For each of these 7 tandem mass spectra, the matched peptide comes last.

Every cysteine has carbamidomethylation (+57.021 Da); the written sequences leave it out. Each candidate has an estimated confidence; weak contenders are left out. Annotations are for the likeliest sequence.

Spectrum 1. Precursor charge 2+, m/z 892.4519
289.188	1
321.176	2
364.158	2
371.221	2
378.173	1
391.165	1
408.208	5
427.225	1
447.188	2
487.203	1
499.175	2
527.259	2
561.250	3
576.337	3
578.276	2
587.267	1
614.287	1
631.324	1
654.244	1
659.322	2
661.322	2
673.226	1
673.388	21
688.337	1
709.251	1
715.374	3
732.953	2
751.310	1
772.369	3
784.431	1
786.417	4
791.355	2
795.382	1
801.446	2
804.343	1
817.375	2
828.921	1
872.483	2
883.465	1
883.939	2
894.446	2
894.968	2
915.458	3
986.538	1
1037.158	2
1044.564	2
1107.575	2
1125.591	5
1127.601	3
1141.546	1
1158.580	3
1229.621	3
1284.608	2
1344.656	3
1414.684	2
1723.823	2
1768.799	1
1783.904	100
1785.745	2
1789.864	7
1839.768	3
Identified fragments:
* 1783.90 = precursor
* 408.21 = y4
* 1125.59 = y11
* 786.42 = y8
* 915.46 = y9
* 715.37 = y7
* 883.94 = precursor-NH3²⁺
* 659.32 = b5
* 1107.58 = y11-H2O
* 527.26 = y5-H2O
* 321.18 = y3
* 883.47 = precursor-H2O²⁺
* 631.32 = a5
Proposed sequence: IKEQCPLEAGLHSSSK, probability 90%

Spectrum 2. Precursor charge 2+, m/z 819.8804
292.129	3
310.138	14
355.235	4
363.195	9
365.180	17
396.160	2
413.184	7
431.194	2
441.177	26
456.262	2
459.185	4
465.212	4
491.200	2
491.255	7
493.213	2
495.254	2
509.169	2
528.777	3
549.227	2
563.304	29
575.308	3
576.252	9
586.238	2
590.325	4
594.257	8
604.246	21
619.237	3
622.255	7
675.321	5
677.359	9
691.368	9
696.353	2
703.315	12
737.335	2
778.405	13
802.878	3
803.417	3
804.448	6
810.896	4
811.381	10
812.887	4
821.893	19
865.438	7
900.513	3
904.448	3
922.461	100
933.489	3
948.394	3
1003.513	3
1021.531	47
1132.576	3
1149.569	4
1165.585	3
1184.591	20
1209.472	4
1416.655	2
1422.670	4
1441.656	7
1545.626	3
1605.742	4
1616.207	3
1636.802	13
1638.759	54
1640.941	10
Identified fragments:
* 1638.76 = precursor
* 563.30 = y5
* 691.37 = y6
* 804.45 = y7
* 1422.67 = y12
* 1149.57 = y10
* 933.49 = y8
* 948.39 = b8
Proposed sequence: SESWSEELQPGHPR, probability 90%

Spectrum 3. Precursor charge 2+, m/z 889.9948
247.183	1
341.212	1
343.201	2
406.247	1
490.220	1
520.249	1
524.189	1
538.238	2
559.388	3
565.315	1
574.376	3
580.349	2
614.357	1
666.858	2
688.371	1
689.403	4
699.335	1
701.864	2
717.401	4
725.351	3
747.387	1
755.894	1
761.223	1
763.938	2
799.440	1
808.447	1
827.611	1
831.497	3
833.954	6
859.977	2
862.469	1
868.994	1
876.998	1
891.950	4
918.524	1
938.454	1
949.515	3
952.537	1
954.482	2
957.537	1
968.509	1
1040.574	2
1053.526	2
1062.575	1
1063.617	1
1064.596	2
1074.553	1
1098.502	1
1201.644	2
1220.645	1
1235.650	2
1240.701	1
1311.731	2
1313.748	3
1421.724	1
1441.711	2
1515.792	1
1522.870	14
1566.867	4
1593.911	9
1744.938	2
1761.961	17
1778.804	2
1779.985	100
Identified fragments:
* 1522.87 = y14
* 1593.91 = y15
* 717.40 = b7
* 949.52 = y9
* 559.39 = y5
* 580.35 = b6
* 701.86 = b14-H2O²⁺
* 862.47 = y8
* 1062.58 = y10
* 1515.79 = b15-H2O
Proposed sequence: NAAPILHLSGMDVTIVK, probability 90%

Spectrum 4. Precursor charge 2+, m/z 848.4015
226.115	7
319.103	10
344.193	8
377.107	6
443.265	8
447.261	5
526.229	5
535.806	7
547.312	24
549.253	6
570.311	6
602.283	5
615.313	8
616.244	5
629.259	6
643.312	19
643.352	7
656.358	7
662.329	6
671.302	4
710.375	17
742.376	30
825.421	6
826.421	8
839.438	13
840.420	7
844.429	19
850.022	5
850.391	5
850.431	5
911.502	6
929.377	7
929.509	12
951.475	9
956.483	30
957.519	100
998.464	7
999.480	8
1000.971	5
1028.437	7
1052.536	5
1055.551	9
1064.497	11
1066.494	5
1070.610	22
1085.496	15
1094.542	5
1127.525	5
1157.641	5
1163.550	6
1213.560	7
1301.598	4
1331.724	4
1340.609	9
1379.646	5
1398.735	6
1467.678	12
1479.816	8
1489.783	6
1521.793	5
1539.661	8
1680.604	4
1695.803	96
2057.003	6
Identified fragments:
* 1695.80 = precursor
* 1467.68 = y11
* 1340.61 = b11-H2O
* 1028.44 = y7
* 929.38 = y6
* 629.26 = y4
* 1127.53 = y8
* 671.30 = b11-NH3²⁺
Proposed sequence: LDKPDVVNWMCYR, probability 90%

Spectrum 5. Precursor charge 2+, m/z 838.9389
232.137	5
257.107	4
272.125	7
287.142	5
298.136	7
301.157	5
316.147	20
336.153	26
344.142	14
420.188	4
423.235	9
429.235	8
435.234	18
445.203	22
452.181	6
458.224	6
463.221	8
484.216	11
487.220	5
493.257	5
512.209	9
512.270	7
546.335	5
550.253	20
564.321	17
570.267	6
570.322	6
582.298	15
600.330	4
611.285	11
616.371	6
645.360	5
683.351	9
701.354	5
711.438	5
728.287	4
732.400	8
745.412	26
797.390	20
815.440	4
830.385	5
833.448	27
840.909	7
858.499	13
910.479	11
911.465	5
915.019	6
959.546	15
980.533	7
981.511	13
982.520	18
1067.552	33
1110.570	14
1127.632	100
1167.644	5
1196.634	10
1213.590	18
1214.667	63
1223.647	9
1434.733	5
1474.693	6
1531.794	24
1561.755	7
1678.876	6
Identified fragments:
* 1127.63 = y10
* 1214.67 = y11
* 745.41 = y6
* 550.25 = b5
* 564.32 = y10²⁺
* 959.55 = y8
* 858.50 = y7
* 463.22 = b4
* 512.27 = PATIE internal
* 616.37 = y5
* 458.22 = TIEN internal
Proposed sequence: DVTFSPATIENELIK, probability 99%

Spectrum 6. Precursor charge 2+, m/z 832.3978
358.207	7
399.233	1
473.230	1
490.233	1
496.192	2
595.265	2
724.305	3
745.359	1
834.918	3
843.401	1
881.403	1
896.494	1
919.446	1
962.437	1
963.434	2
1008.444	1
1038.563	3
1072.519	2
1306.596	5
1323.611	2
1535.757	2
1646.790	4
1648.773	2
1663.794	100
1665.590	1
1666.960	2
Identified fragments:
* 1663.79 = precursor
* 358.21 = y3
* 1306.60 = b10
* 1072.52 = b8-H2O
* 399.23 = b3
* 473.23 = y4
Proposed sequence: ELRPWCFTTDPNK, probability 90%

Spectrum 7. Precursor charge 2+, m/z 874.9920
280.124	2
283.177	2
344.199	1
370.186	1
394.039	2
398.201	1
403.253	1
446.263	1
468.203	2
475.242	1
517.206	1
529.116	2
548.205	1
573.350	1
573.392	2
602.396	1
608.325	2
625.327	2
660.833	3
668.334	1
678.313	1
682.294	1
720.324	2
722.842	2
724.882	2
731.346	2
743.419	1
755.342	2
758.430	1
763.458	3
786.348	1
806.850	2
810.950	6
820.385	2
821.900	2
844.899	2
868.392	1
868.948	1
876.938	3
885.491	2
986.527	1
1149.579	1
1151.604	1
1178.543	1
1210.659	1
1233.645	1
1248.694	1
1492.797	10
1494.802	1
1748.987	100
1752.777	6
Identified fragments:
* 1748.99 = precursor
* 1492.80 = y13
* 810.95 = y14²⁺
* 763.46 = b6
* 885.49 = y8
* 1149.58 = y10
* 986.53 = y9
* 1248.69 = b11
Proposed sequence: KKPFVYTQGQAVLNR, probability 90%

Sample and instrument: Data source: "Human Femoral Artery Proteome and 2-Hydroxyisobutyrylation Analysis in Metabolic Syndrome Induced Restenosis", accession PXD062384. The sample was prepared from Homo sapiens. The study examines how metabolic syndrome relates to restenosis after stenting in peripheral arterial disease, profiling the proteome and lysine 2-hydroxyisobutyrylation (Khib) in human femoral artery tissue. Whole-proteome and Khib-modified peptide analyses were performed on restenotic vessels from patients with and without metabolic syndrome. Digestion: trypsin. Which instrument? timsTOF Pro. Multiply charged fragments may be listed at their singly charged m/z, since the data were charge-deconvoluted.